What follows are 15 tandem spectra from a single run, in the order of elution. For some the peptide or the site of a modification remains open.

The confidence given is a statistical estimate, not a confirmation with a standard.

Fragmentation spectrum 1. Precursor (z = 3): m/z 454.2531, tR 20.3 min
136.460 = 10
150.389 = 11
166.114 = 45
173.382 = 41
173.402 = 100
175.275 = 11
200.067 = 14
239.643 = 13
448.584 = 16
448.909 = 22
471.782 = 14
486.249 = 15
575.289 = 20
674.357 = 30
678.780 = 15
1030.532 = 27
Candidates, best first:
1) FRDGVVIAGDRR (very likely)
Calculated mass: 1359.7371 Da
Bonds covered: 4 of 11
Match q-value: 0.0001
Protein: Proteasome subunit beta (prcB, A0A0D8FX72)
Organism: Ferrimicrobium acidiphilum
Peak labels: 166.114 [y2 2+]; 448.584 [parent-NH3 3+]; 471.782 [y9 2+]; 486.249 [y4-NH3]; 575.289 [b5]; 674.357 [b6]; 1030.532 [b10]

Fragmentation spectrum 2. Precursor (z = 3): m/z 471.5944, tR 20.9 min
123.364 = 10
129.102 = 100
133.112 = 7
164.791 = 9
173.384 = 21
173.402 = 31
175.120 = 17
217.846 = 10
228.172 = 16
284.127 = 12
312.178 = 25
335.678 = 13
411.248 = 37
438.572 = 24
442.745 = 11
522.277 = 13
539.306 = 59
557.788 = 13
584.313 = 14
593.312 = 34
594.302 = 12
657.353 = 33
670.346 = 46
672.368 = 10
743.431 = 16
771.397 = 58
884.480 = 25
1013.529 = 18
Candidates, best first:
1) VKATELTMQVHR (near certain)
Calculated mass: 1411.7606 Da
Bonds covered: 11 of 11
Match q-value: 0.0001
Protein: ATP-dependent Clp protease adapter protein ClpS (clpS, A0A0D8FTN3)
Organism: Ferrimicrobium acidiphilum
Peak labels: 175.120 [y1]; 228.172 [b2]; 312.178 [y2]; 335.678 [y5 2+]; 411.248 [y3]; 438.572 [y11 3+]; 442.745 [y7 2+]; 522.277 [y4-NH3]; 539.306 [y4]; 557.788 [y9 2+]; 593.312 [y10 2+]; 657.353 [y11 2+]; 670.346 [y5]; 743.431 [b7]; 771.397 [y6]; 884.480 [y7]; 1013.529 [y8]

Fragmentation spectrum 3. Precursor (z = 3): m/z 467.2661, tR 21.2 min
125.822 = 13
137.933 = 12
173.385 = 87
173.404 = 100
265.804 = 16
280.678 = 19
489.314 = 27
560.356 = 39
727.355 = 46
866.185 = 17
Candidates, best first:
1) RPVVC(cam)DIASVKR (very likely)
Calculated mass: 1398.7766 Da
Bonds covered: 3 of 11
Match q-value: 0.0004
Protein: Prephenate dehydrogenase (FEAC_23620, A0A0D8FRH6)
Organism: Ferrimicrobium acidiphilum
Peak labels: 280.678 [y5 2+]; 489.314 [y4]; 560.356 [y5]; 727.355 [b6]

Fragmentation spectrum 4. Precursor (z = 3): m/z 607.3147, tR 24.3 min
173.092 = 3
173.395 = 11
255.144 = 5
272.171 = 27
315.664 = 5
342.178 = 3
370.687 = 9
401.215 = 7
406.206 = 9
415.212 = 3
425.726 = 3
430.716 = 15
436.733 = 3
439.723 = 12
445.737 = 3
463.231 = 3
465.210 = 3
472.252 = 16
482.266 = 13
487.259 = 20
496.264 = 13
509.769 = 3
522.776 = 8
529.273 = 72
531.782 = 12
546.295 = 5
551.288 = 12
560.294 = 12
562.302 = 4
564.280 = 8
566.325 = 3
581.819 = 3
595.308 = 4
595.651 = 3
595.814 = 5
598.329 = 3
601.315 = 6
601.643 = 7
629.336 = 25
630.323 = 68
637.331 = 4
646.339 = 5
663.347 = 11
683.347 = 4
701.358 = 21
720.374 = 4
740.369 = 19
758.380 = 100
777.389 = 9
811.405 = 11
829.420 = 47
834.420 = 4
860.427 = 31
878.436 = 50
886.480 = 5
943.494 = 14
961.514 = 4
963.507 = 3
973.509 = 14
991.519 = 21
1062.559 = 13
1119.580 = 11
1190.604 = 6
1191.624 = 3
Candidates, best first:
1) TPEHVVGGTLAGATGAEPR (near certain)
Calculated mass: 1818.9224 Da
Bonds covered: 14 of 18
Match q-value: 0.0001
Protein: D-3-phosphoglycerate dehydrogenase (serA, A0A0D8FW32)
Organism: Ferrimicrobium acidiphilum
Peak labels: 173.092 [int(AT)]; 255.144 [y2-NH3]; 272.171 [y2]; 315.664 [y6 2+]; 342.178 [y7-H2O 2+]; 370.687 [y8-H2O 2+]; 401.215 [y3]; 406.206 [y9-H2O 2+]; 415.212 [y9 2+]; 430.716 [b9-H2O 2+]; 439.723 [b9 2+]; 463.231 [int(PEHV)]; 465.210 [b4]; 472.252 [y4]; 487.259 [b10-H2O 2+]; 496.264 [b10 2+]; 522.776 [b11-H2O 2+]; 529.273 [y5]; 531.782 [b11 2+]; 551.288 [b12-H2O 2+]; 560.294 [b12 2+]; 562.302 [int(PEHVV)]; 564.280 [b5]; 595.814 [b13 2+]; 601.315 [parent-H2O 3+]; 601.643 [parent-NH3 3+]; 630.323 [y6]; 637.331 [b14-H2O 2+]; 646.339 [b14 2+]; 663.347 [b6]; 683.347 [y7-H2O]; 701.358 [y7]; 720.374 [b7]; 740.369 [y8-H2O]; 758.380 [y8]; 777.389 [b8]; 829.420 [y9]; 860.427 [b9-H2O]; 878.436 [b9]; 973.509 [b10-H2O]; 991.519 [b10]; 1062.559 [b11]; 1119.580 [b12]

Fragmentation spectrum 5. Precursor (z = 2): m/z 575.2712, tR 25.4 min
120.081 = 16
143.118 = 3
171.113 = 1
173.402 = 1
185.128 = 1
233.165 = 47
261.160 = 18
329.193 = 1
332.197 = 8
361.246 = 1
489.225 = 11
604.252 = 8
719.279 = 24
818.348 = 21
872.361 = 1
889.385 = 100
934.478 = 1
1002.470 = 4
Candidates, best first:
1) FIAVDDC(cam)GPR (near certain)
Calculated mass: 1148.5284 Da
Bonds covered: 7 of 9
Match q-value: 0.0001
Protein: Carbon monoxide dehydrogenase large chain (cutL2, A0A0D8FV27)
Organism: Ferrimicrobium acidiphilum
Peak labels: 120.081 [imm. F]; 143.118 [int(AV-CO)]; 171.113 [int(AV)]; 185.128 [int(IA)]; 233.165 [a2]; 261.160 [b2]; 329.193 [y3]; 332.197 [b3]; 489.225 [y4]; 604.252 [y5]; 719.279 [y6]; 818.348 [y7]; 872.361 [y8-NH3]; 889.385 [y8]; 1002.470 [y9]

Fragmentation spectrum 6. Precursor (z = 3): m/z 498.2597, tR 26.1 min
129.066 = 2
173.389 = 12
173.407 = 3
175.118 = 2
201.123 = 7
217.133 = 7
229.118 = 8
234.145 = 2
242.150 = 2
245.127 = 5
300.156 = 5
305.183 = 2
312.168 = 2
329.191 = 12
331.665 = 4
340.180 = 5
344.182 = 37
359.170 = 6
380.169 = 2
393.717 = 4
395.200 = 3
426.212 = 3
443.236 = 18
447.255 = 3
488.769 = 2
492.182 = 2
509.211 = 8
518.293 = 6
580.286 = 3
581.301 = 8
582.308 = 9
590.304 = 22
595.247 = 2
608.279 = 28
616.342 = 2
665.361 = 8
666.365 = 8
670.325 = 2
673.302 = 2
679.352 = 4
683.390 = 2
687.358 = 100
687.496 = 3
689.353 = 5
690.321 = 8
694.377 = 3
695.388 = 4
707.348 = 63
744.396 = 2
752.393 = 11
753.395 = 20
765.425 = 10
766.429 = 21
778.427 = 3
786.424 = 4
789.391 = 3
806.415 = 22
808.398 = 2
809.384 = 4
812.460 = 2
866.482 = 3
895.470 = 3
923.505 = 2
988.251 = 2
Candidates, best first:
1) NAGHEVVVPFNPGR (near certain)
Calculated mass: 1491.7583 Da
Bonds covered: 9 of 13
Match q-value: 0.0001
Protein: Catalase-peroxidase (katG, A0A0D8FQQ1)
Organism: Ferrimicrobium acidiphilum
Peak labels: 129.066 [int(AG)]; 175.118 [y1]; 201.123 [int(EV-CO)]; 217.133 [int(PF-CO)]; 229.118 [int(EV)]; 245.127 [int(PF)]; 312.168 [y3-NH3]; 329.191 [y3]; 344.182 [y6 2+]; 359.170 [int(PFN)]; 380.169 [b4]; 393.717 [y7 2+]; 395.200 [b8-NH3 2+]; 426.212 [y4-NH3]; 443.236 [y4]; 492.182 [b5-NH3]; 509.211 [b5]; 580.286 [a6]; 590.304 [y5]; 608.279 [b6]; 670.325 [y6-NH3]; 679.352 [a7]; 687.358 [y6]; 690.321 [b7-NH3]; 707.348 [b7]; 786.424 [y7]; 789.391 [b8-NH3]; 806.415 [b8]

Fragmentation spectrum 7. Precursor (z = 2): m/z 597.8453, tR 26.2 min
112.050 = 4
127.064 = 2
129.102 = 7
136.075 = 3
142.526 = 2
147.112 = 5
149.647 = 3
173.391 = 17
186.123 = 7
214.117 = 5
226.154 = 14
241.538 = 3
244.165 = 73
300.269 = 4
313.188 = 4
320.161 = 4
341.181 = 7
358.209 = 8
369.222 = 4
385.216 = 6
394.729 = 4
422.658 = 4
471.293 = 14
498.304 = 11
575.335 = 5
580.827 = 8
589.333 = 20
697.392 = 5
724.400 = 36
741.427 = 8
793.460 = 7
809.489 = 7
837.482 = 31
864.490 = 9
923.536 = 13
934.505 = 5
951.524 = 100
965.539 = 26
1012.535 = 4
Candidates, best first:
1) RVELPELNPK (near certain)
Calculated mass: 1193.6768 Da
Bonds covered: 6 of 9
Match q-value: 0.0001
Protein: Anion-transporting ATPase (FEAC_18510, A0A0D8FVU0)
Organism: Ferrimicrobium acidiphilum
Peak labels: 129.102 [y1-H2O]; 147.112 [y1]; 226.154 [y2-H2O]; 244.165 [y2]; 341.181 [y3-NH3]; 358.209 [y3]; 385.216 [b3]; 471.293 [y4]; 498.304 [b4]; 589.333 [parent-NH3 2+]; 697.392 [y6]; 724.400 [b6]; 809.489 [a7]; 837.482 [b7]; 923.536 [a8]; 934.505 [b8-NH3]; 951.524 [b8]

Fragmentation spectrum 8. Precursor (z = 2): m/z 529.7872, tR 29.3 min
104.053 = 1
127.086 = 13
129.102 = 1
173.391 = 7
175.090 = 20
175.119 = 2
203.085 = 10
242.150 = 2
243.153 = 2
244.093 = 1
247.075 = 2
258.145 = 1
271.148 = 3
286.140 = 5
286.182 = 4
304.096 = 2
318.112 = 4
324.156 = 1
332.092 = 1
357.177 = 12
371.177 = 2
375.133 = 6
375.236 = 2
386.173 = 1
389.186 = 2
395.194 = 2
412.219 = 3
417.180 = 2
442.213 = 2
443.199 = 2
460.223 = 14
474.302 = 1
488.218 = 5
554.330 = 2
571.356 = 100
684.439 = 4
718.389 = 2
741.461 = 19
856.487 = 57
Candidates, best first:
1) AMDGLPVTVR (near certain)
Calculated mass: 1057.5590 Da
Bonds covered: 7 of 9
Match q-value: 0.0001
Protein: Pyruvate, phosphate dikinase (ppdK, A0A0D8FS54)
Organism: Ferrimicrobium acidiphilum
Peak labels: 104.053 [imm. M]; 175.090 [a2]; 175.119 [y1]; 203.085 [b2]; 247.075 [int(MD)]; 286.140 [int(DGL)]; 286.182 [y5 2+]; 304.096 [int(MDG)]; 318.112 [b3]; 375.133 [b4]; 375.236 [y3]; 417.180 [int(MDGL)]; 460.223 [a5]; 474.302 [y4]; 488.218 [b5]; 554.330 [y5-NH3]; 571.356 [y5]; 684.439 [y6]; 741.461 [y7]; 856.487 [y8]

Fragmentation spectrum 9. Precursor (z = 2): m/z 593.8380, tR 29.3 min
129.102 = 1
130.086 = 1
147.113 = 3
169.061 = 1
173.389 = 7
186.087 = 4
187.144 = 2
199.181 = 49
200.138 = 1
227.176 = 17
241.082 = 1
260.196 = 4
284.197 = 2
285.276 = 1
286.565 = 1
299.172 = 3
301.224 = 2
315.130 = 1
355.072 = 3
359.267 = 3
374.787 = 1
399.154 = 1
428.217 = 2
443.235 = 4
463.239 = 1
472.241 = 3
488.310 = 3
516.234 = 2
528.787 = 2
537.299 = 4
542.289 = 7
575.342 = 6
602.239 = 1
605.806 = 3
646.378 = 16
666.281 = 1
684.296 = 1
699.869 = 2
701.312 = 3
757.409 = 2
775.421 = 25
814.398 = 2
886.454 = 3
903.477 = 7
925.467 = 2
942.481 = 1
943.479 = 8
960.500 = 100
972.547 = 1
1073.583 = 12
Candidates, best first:
1) LLGQEASEVLK (near certain)
Calculated mass: 1185.6605 Da
Bonds covered: 10 of 10
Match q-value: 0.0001
Protein: Cell wall synthesis protein Wag31 (FEAC_18950, A0A0D8FTG4)
Organism: Ferrimicrobium acidiphilum
Peak labels: 129.102 [y1-H2O]; 130.086 [y1-NH3]; 147.113 [y1]; 186.087 [int(GQ)]; 199.181 [a2]; 227.176 [b2]; 260.196 [y2]; 284.197 [b3]; 299.172 [int(LGQ)]; 315.130 [int(GQE)]; 359.267 [y3]; 428.217 [int(LGQE)]; 443.235 [y8-H2O 2+]; 472.241 [y9-NH3 2+]; 488.310 [y4]; 528.787 [y10-NH3 2+]; 537.299 [y10 2+]; 575.342 [y5]; 646.378 [y6]; 757.409 [y7-H2O]; 775.421 [y7]; 886.454 [y8-NH3]; 903.477 [y8]; 942.481 [y9-H2O]; 943.479 [y9-NH3]; 960.500 [y9]; 1073.583 [y10]

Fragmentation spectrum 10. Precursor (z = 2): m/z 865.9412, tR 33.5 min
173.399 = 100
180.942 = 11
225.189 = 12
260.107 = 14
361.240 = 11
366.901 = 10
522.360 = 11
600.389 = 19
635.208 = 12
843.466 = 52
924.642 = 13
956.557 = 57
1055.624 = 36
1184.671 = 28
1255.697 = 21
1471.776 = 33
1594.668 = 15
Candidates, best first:
1) MQSEAEVLGADGIVGVR (very likely)
Calculated mass: 1729.8669 Da
Bonds covered: 7 of 16
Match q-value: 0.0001
Protein: Heavy metal-binding domain-containing protein (FEAC_28580, A0A0D8FQK1)
Organism: Ferrimicrobium acidiphilum
Peak labels: 260.107 [b2]; 600.389 [y6]; 843.466 [y9]; 956.557 [y10]; 1055.624 [y11]; 1184.671 [y12]; 1255.697 [y13]; 1471.776 [y15]

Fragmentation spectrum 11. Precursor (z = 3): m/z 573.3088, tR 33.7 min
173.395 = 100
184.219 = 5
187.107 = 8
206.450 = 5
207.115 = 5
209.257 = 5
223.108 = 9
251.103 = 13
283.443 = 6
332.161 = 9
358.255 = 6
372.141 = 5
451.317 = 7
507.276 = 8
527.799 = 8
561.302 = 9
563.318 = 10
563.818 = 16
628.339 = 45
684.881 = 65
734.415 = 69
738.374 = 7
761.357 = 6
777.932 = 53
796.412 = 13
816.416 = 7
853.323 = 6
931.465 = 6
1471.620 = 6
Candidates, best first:
1) YSVLELEEPRDLVR (very likely)
Calculated mass: 1716.9046 Da
Bonds covered: 6 of 13
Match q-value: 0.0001
Protein: Adenosylcobinamide kinase (cobP, A0A0D8FUV9)
Organism: Ferrimicrobium acidiphilum
Peak labels: 187.107 [int(SV)]; 223.108 [a2]; 251.103 [b2]; 332.161 [b3-H2O]; 507.276 [y8 2+]; 563.818 [y9 2+]; 628.339 [y10 2+]; 684.881 [y11 2+]; 734.415 [y12 2+]; 777.932 [y13 2+]; 816.416 [b7-H2O]

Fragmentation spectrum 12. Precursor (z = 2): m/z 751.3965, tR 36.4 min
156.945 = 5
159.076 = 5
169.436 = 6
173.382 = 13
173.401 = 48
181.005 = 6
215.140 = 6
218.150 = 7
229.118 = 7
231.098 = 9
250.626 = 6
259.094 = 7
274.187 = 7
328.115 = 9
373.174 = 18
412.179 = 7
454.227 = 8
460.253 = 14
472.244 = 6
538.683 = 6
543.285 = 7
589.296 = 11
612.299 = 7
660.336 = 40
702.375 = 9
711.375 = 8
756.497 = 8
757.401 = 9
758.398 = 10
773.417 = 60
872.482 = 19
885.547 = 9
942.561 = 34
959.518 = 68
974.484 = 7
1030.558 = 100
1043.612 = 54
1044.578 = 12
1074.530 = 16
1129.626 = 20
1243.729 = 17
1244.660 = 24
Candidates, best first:
1) GSIDVASVLAEGEVR (near certain)
Calculated mass: 1500.7784 Da
Bonds covered: 10 of 14
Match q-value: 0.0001
Protein: Magnesium-chelatase 38 kDa subunit (bchI2, A0A0D8FRT8)
Organism: Ferrimicrobium acidiphilum
Peak labels: 159.076 [int(AS)]; 229.118 [int(ID)]; 274.187 [y2]; 373.174 [b4]; 454.227 [b5-H2O]; 460.253 [y4]; 472.244 [b5]; 543.285 [b6]; 589.296 [y5]; 612.299 [b7-H2O]; 660.336 [y6]; 711.375 [b8-H2O]; 773.417 [y7]; 872.482 [y8]; 959.518 [y9]; 1030.558 [y10]; 1129.626 [y11]; 1244.660 [y12]

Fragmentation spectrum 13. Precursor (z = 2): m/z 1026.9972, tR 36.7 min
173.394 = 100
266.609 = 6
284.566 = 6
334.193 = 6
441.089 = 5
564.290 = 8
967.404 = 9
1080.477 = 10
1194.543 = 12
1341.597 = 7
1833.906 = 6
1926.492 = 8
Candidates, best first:
1) ILVEEQFNLADGAEAYDR (toss-up)
Peak labels: 967.404 [y9]; 1080.477 [y10]; 1194.543 [y11]; 1341.597 [y12]

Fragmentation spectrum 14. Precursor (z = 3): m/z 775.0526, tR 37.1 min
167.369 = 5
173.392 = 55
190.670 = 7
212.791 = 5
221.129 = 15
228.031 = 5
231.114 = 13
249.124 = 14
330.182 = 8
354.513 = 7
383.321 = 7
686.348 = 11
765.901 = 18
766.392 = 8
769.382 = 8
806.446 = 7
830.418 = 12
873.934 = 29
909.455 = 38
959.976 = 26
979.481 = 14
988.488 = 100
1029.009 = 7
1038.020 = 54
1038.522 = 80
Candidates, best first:
1) FTVGTASESEALELLGREEER (very likely)
Calculated mass: 2322.1339 Da
Bonds covered: 7 of 20
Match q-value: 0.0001
Protein: CinA-like protein (cinA, A0A0D8FVT7)
Organism: Ferrimicrobium acidiphilum
Peak labels: 221.129 [a2]; 231.114 [b2-H2O]; 249.124 [b2]; 330.182 [b3-H2O]; 765.901 [y13 2+]; 769.382 [parent-NH3 3+]; 830.418 [y14 2+]; 873.934 [y15 2+]; 909.455 [y16 2+]; 959.976 [y17 2+]; 979.481 [y18-H2O 2+]; 988.488 [y18 2+]; 1029.009 [y19-H2O 2+]; 1038.020 [y19 2+]; 1038.522 [y19 2+ iso1]

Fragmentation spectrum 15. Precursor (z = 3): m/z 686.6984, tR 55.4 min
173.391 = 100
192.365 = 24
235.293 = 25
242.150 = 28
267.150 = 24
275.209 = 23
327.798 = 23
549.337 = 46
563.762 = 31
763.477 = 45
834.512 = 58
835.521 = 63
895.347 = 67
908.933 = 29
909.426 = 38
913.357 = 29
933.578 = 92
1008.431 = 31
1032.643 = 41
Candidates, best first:
1) FFETDEGSIVVATLFALAK (very likely)
Calculated mass: 2057.0721 Da
Bonds covered: 6 of 18
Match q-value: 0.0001
Protein: Pyruvate dehydrogenase E1 component (aceE, A0A0D8FY29)
Organism: Ferrimicrobium acidiphilum
Peak labels: 267.150 [a2]; 549.337 [y5]; 763.477 [y7]; 834.512 [y8]; 895.347 [b8-H2O]; 913.357 [b8]; 933.578 [y9]; 1008.431 [b9-H2O]; 1032.643 [y10]

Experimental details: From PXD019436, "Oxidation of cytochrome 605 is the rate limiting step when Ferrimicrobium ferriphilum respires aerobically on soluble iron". The sample comes from Ferrimicrobium acidiphilum DSM 19497. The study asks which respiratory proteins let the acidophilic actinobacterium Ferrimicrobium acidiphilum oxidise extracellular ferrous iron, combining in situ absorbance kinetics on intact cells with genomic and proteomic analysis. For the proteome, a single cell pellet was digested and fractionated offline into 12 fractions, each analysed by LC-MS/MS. Sample details: run type: fraction series; strain: DSM 19497; material: cells; fraction: basic reverse phase fraction 08. enzyme=trypsin. Peptides were fragmented with HCD and the spectra were recorded on Orbitrap Fusion.